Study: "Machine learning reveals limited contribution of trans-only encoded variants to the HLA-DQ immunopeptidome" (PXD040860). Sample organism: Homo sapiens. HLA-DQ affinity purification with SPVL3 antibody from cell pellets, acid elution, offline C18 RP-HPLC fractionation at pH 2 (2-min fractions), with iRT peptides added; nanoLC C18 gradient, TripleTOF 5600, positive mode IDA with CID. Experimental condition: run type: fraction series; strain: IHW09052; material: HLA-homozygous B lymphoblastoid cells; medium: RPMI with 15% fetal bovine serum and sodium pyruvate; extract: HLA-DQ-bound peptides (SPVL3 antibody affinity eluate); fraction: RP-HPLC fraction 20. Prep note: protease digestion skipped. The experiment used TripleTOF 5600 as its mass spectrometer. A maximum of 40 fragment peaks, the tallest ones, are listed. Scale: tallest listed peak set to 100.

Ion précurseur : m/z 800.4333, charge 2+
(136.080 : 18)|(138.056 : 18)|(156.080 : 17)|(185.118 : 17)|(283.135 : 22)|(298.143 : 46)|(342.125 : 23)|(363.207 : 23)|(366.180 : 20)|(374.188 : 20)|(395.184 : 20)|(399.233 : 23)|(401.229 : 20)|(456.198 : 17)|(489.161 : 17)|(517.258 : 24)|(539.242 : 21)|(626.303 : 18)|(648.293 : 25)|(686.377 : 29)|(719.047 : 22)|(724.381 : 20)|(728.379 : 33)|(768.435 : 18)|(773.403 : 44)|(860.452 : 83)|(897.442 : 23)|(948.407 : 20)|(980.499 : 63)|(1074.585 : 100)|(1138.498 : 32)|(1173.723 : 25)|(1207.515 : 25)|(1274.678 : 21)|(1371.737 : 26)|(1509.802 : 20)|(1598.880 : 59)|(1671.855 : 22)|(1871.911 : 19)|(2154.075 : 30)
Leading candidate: VEPTVTISPSRTEAL
Probability correct: 0.90
Formula: C69H118N18O25
Mass error: +0.3 ppm
Matched intensity: 27%
Bond coverage: 5 of 14
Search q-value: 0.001
Observed mass: 1598.852 Da
Stretches of unproven order: V1-E2, T4-V5, T6-I7, P9-L15
Interpreted peaks:
* 686.377 = y13^2
* 773.403 = y7
* 860.452 = y8
* 1074.585 = y10
* 1274.678 = y12
* 1371.737 = y13